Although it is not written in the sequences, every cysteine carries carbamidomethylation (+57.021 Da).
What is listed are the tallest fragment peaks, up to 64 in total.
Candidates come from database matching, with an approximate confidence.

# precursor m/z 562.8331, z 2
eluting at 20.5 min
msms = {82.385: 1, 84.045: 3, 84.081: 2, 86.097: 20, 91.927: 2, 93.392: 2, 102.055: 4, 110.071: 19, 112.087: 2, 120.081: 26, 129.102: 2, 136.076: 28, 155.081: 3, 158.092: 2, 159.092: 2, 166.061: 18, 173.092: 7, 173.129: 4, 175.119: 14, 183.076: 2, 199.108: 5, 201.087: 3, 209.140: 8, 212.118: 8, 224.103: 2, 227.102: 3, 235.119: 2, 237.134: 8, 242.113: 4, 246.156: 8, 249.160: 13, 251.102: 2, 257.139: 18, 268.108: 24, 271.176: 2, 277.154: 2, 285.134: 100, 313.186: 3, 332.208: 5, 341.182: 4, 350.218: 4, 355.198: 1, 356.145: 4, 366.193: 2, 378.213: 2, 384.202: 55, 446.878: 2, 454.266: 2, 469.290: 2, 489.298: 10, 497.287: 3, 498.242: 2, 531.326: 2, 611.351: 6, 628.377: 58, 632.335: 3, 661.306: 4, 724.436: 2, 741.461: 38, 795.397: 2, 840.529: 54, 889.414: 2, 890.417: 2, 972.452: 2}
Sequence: FHVIPSGVLR
Certainty: high, 99%
Other contenders: -
Elemental formula: C53H85N15O12; Monoisotopic mass: 1123.6502 Da; Bond coverage: 6 of 9; Taxon: Coprothermobacter proteolyticus; Stretches of unproven order: S6-L9
Annotated peaks:
| m/z | ion |
|---|---|
| 86.10 | imm. L/I |
| 110.07 | imm. H |
| 112.09 | imm. R-NH3 |
| 120.08 | imm. F |
| 158.09 | y1-NH3 |
| 175.12 | y1 |
| 209.14 | int HV-CO |
| 224.10 | int PSG-H2O |
| 237.13 | int HV |
| 242.11 | int PSG |
| 257.14 | a2 |
| 271.18 | y2-NH3 |
| 285.13 | b2 |
| 341.18 | int PSGV |
| 350.22 | int HVI |
| 355.20 | int IPSG |
| 366.19 | b3-H2O |
| 384.20 | b3 |
| 454.27 | int PSGVL |
| 469.29 | a4 |
| 489.30 | y9²⁺ |
| 497.29 | b4 |
| 531.33 | y5 |
| 611.35 | y6-NH3 |
| 628.38 | y6 |
| 724.44 | y7-NH3 |
| 741.46 | y7 |
| 840.53 | y8 |

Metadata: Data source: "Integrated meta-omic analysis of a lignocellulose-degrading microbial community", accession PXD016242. The sample: organism: SEM1b microbial consortium (Ruminiclostridium thermocellum, Coprothermobacter proteolyticus, Methanothermobacter thermautotrophicus and others); material: cells from culture; medium: spruce cellulose medium; time: 13 h. enzyme=trypsin. Instrument: Q Exactive, HCD.